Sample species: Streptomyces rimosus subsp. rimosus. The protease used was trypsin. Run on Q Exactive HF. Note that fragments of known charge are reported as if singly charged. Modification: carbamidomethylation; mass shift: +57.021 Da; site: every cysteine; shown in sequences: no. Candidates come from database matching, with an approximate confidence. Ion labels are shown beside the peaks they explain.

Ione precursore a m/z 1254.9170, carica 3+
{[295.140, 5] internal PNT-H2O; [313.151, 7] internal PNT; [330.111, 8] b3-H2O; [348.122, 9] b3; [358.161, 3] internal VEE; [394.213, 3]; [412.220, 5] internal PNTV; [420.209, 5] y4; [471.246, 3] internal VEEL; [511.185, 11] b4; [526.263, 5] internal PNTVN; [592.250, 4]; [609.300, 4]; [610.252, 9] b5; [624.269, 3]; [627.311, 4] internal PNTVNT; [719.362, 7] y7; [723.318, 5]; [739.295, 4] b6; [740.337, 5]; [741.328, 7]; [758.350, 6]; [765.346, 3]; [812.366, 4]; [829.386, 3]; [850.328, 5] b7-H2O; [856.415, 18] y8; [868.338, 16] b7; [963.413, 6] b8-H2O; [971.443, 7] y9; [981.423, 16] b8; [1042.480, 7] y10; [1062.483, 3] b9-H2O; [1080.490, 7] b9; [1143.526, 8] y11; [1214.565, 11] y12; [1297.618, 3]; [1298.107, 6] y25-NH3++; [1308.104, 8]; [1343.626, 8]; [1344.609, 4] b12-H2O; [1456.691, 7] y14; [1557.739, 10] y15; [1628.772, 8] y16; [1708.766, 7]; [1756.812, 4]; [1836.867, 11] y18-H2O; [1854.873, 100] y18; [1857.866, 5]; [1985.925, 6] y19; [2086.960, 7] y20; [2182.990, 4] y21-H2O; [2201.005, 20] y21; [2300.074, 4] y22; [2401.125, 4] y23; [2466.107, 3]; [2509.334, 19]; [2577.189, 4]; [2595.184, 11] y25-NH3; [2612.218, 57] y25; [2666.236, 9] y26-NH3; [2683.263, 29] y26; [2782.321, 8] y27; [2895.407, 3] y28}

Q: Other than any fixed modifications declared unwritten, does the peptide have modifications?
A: None to report.

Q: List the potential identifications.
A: DTMYVEELVAPNTVNTMPEATLEATADHGEITGDK, probability 99%

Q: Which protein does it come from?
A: Transaldolase (tal2, A0ABY3ZE15), residues 278 to 312.

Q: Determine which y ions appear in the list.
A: y4, y7, y8, y9, y10, y11, y12, y14, y15, y16, y18, y19, y20, y21, y22, y23, y25, y26, y27 and y28.

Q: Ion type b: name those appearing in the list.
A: b3, b4, b5, b6, b7, b8 and b9.